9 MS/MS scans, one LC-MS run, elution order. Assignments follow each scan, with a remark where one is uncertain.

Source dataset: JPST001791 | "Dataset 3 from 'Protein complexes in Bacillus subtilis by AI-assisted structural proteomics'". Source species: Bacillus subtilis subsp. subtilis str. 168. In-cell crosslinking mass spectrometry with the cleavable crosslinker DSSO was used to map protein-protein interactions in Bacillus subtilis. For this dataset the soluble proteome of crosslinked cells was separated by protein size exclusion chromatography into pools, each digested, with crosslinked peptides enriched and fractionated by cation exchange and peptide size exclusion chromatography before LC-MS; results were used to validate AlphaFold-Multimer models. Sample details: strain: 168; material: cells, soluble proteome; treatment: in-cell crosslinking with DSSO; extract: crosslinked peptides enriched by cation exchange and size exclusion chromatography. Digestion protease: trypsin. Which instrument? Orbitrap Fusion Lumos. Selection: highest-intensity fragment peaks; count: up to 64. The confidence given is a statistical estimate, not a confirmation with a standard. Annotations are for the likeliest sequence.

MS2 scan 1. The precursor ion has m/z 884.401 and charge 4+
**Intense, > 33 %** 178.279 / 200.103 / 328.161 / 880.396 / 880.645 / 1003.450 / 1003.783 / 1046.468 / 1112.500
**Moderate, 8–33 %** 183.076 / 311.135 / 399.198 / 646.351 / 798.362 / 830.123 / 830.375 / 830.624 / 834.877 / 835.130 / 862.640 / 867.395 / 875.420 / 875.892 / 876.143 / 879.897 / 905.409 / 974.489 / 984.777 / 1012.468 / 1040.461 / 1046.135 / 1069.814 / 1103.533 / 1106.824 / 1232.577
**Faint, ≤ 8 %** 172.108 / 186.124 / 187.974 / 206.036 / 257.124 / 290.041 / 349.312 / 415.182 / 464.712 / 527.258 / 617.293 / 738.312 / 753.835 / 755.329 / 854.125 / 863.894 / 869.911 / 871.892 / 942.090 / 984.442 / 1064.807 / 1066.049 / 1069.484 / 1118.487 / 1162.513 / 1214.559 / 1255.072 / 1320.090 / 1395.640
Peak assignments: none made
Possible peptides: no peptide assigned

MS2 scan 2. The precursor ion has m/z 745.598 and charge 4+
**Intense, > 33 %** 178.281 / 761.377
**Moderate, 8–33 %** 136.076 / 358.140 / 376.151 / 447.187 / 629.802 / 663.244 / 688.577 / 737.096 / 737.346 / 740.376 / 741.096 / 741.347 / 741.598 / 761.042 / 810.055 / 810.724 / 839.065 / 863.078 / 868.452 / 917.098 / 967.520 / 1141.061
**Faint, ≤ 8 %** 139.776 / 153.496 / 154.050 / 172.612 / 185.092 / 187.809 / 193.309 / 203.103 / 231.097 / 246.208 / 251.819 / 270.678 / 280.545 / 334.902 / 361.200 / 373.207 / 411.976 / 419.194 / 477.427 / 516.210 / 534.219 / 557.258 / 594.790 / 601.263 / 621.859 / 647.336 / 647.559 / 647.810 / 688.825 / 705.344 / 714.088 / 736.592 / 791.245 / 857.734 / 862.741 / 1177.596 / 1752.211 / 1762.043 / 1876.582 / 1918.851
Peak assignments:
373.207 → y3
868.452 → y8
967.520 → y9
647.336 → y17(3+)
1141.061 → y20(2+)
761.042 → y20(3+)
810.055 → y21(3+)
839.065 → y22(3+)
862.741 → y23(3+)
917.098 → y24(3+)
231.097 → b2
376.151 → b3-H2O
447.187 → b4-H2O
534.219 → b5-H2O
203.103 → a2
741.096 → precursor-H2O(4+)
741.347 → precursor-NH3(4+)
136.076 → immonium Y
741.598 → precursor-NH3(4+) M+1
761.377 → y20(3+) M+1
863.078 → y23(3+) M+1
Possible peptides:
1. ETYASM[Oxidation]PEDERENAM[Oxidation]LIVSAHSLPEK [strong]
Molecular formula: C125H199N33O47S2
Protein match: Coproporphyrin III ferrochelatase (cpfC, P32396)
Residues the ladder does not order: E1-T2, P7-D9, E10-I17, S19-L23, P24-K26

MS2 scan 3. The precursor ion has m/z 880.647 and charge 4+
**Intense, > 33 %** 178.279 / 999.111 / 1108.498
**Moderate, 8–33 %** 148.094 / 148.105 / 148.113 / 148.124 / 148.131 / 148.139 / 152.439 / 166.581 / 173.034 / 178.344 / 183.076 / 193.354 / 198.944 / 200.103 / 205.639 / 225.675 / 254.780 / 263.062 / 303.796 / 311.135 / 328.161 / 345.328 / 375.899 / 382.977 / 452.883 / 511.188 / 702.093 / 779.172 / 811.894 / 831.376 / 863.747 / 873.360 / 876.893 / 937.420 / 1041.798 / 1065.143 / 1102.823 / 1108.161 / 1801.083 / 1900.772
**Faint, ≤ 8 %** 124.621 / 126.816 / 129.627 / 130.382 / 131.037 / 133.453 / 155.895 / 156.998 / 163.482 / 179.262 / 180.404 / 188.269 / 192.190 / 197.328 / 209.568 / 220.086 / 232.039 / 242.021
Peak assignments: none made
Possible peptides: unknown

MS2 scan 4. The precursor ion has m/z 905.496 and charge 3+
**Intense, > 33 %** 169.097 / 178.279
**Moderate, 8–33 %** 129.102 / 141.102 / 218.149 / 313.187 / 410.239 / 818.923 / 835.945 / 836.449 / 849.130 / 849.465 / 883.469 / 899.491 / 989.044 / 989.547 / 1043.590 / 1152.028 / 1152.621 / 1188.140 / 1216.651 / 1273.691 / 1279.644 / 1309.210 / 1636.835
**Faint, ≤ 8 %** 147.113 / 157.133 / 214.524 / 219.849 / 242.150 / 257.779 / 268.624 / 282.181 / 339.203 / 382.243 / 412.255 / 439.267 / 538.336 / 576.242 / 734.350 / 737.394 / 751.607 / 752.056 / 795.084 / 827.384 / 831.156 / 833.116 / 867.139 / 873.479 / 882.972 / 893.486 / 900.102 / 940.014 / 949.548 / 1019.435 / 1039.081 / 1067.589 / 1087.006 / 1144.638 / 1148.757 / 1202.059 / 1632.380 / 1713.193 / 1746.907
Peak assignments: none made
Possible peptides: unidentified

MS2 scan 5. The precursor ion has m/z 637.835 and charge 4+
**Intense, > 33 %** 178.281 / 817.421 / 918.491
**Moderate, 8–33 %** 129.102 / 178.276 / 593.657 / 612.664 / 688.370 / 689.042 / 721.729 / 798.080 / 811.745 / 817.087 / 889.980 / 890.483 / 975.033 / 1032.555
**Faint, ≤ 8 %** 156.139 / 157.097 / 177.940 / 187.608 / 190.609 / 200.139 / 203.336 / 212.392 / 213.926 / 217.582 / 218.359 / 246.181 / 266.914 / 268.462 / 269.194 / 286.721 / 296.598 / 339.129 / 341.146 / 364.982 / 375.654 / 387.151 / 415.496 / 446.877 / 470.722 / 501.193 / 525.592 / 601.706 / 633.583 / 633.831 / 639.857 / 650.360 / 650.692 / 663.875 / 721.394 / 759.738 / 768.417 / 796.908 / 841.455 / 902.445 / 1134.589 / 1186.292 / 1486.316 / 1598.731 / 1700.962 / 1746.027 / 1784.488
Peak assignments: none made
Possible peptides: no confident match

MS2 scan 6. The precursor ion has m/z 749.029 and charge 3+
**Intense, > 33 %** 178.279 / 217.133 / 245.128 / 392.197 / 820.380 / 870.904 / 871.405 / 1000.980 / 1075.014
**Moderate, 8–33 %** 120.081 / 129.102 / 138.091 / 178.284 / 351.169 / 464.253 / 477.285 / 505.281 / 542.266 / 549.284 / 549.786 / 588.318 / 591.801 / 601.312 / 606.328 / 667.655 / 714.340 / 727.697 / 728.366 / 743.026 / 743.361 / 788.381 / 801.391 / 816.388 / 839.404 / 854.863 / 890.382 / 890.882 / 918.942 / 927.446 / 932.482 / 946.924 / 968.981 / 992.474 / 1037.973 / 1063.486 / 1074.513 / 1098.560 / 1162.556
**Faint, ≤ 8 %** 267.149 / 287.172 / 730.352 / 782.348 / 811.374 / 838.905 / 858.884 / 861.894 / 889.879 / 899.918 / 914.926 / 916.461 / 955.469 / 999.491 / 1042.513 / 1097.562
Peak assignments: none made
Possible peptides: unassigned

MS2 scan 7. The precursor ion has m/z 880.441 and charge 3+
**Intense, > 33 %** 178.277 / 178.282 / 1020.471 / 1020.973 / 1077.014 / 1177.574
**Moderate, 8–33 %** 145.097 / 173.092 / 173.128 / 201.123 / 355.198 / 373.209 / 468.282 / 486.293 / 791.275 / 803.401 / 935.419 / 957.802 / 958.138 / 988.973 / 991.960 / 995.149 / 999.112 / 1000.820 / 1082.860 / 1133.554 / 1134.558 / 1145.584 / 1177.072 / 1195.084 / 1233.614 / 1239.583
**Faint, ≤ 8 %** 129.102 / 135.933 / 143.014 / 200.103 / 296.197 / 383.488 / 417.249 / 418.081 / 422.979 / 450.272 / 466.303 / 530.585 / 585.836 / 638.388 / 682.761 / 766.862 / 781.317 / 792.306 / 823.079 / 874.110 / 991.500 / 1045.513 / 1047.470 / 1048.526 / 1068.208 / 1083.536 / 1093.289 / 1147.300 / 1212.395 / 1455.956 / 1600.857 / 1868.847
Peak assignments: none made
Possible peptides: unknown

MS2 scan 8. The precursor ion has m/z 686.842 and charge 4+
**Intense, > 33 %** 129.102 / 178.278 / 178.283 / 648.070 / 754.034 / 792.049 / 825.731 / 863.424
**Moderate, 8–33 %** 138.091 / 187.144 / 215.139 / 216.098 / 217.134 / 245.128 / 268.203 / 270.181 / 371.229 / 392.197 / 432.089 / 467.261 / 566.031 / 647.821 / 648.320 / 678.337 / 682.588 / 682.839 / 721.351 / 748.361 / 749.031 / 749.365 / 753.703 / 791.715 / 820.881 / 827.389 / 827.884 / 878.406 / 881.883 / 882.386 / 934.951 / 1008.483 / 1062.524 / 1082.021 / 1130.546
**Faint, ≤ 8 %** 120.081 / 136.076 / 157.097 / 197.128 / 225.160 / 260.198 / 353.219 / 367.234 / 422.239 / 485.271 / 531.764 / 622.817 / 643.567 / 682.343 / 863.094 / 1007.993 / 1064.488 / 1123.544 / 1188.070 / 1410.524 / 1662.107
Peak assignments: none made
Possible peptides: no reliable match

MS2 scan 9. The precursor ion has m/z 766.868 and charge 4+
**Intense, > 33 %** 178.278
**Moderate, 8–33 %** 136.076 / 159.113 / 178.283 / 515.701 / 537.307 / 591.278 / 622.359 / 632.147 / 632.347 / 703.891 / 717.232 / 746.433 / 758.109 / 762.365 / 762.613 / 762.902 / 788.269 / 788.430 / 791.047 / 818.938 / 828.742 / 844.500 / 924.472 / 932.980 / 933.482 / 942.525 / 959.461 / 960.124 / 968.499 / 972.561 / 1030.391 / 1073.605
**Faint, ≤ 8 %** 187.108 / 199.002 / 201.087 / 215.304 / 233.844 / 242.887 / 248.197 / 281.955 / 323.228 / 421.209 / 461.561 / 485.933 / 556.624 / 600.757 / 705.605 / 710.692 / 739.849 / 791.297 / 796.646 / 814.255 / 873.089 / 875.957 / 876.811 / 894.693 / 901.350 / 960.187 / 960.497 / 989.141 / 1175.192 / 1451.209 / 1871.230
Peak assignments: none made
Possible peptides: no reliable match